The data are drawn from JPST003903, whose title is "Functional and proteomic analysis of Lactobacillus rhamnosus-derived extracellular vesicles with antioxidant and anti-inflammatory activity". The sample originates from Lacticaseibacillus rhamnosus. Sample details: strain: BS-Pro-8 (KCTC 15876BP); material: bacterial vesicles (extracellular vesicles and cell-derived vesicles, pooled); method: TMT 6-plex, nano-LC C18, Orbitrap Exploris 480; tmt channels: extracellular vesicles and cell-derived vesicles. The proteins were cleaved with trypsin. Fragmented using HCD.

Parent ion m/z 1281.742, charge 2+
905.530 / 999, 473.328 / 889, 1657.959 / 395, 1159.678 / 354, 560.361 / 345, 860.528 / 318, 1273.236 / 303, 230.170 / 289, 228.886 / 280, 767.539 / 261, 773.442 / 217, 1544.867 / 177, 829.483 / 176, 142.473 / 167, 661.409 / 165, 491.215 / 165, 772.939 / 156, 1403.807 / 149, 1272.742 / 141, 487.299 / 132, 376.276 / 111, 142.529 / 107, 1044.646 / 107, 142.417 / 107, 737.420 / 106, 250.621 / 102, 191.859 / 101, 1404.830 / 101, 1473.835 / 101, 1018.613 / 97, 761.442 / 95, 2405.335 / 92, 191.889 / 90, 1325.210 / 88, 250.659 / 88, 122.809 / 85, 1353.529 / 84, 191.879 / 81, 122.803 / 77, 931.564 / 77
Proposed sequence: (+229.16)-TK(+229.16)GDAIDLSNALPFTSPK(+229.16) [firm]
PTMs: a TMT 6/10/11-plex tag on the N-terminus, a TMT 6/10/11-plex tag on K2 and a TMT 6/10/11-plex tag on K18; Formula: C107[13C]12H195N24[15N]3O34; Bond coverage: 11 of 17; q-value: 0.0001; Neutral mass: 2561.469 Da; Stretches of unproven order: T1-D4, L8-N10, P13-F14
Annotation: 905.530 y6+, 473.328 y2+, 1657.959 b12+, 1159.678 b7+, 560.361 y3+, 860.528 b4+, 1273.236 precursor-NH3++, 230.170 whole tag, 773.442 b11++ isotope, 1544.867 b11+, 829.483 b12++, 661.409 y4+, 772.939 b11++, 1403.807 y11+, 376.276 y1+, 1044.646 b6+, 737.420 b10++, 1473.835 b10+, 1018.613 y7+, 931.564 b5+